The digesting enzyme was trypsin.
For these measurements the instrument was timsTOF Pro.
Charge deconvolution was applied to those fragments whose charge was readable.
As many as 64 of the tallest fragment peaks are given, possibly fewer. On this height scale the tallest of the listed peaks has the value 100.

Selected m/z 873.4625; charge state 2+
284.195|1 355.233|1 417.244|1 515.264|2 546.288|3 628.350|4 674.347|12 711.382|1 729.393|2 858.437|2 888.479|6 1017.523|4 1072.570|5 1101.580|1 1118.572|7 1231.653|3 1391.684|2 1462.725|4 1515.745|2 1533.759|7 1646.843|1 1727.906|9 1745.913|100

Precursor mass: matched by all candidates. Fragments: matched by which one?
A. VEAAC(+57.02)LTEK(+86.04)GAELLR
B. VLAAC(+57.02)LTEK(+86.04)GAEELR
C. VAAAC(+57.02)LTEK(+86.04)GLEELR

Candidate B. Tally of matched b and y ions: 1 for A, 18 for B and 3 for C.

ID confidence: 0.90
Peaks accounted for: 417.244 is y3, 546.288 is y4, 674.347 is y6, 888.479 is y7, 1017.523 is y8, 1118.572 is y9, 1231.653 is y10, 1391.684 is y11, 1462.725 is y12, 1533.759 is y13, 1646.843 is y14, 284.195 is b3, 355.233 is b4, 515.264 is b5, 628.350 is b6, 729.393 is b7, 858.437 is b8, 1072.570 is b9, 1515.745 is y13-18, 711.382 is b7-18, 1745.913 is precursor